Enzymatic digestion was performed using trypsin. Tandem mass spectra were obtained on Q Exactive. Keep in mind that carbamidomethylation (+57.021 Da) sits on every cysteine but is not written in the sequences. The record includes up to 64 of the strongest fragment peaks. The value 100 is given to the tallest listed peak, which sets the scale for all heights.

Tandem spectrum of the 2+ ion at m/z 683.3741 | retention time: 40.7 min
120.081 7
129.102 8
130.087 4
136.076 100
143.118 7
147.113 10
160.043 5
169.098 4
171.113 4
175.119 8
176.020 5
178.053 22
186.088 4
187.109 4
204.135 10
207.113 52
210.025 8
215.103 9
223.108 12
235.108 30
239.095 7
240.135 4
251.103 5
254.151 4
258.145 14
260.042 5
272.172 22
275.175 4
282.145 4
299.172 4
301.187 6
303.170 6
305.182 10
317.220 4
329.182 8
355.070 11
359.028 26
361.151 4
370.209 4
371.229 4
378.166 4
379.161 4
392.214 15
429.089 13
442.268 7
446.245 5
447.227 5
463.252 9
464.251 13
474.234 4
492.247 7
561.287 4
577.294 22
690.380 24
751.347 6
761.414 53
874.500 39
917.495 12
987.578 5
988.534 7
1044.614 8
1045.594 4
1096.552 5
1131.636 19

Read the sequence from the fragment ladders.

From precursor m/z 683.3741 and charge 2+, the neutral mass comes to 1364.734 Da.

y ladder, starting at 19.018 for water plus a proton, read from the C-terminus:
y1 147.113: +128.095 = K
y2 204.135: +57.022 = G
y3 305.182: +101.047 = T
y4 392.214: +87.032 = S
y5 463.252: +71.038 = A
y6 577.294: +114.042 = N
y7 690.380: +113.086 = L/I
y8 761.414: +71.034 = A
y9 874.500: +113.086 = L/I
y10 987.578: +113.078 = L/I
y11 1044.614: +57.036 = G
y12 1131.636: +87.022 = S
Mass difference, last y ion to MH+: 234.10 = maybe A + Y, or F + S, or H + P; order not shown

Reading the b ions from the N-terminus, with a proton (1.007) as the start:
b2 235.108: +234.101 = maybe A + Y, or F + S, or H + P; order not shown
b4 379.161: +144.053 = maybe G + S; order not shown
b5 492.247: +113.086 = L/I

These steps get as far as (234.101 Da)SGLLALNASTGK, leaving the gaps open. I and L are not distinguished.

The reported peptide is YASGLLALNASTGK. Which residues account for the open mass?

YA weighs 234.100, for the gap of 234.101.
Peptide mass: 1364.730 Da (calculated).

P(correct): 0.99
Marked peaks: 129.10 -> y(1)-H2O; 130.09 -> y(1)-NH3; 136.08 -> Imm-Y; 143.12 -> int. GL-CO; 147.11 -> y(1); 171.11 -> int. GL; 186.09 -> int. NA; 187.11 -> y(2)-NH3; 204.14 -> y(2); 207.11 -> a(2); 235.11 -> b(2); 240.14 -> int. SGL-H2O; 258.15 -> int. SGL; 299.17 -> int. ALN; 305.18 -> y(3); 329.18 -> int. ASGL; 361.15 -> b(4)-H2O; 370.21 -> int. ALNA; 371.23 -> int. SGLL; 379.16 -> b(4); 392.21 -> y(4); 463.25 -> y(5); 464.25 -> a(5); 474.23 -> b(5)-H2O; 492.25 -> b(5); 577.29 -> y(6); 690.38 -> y(7); 761.41 -> y(8); 874.50 -> y(9); 987.58 -> y(10); 1044.61 -> y(11); 1131.64 -> y(12)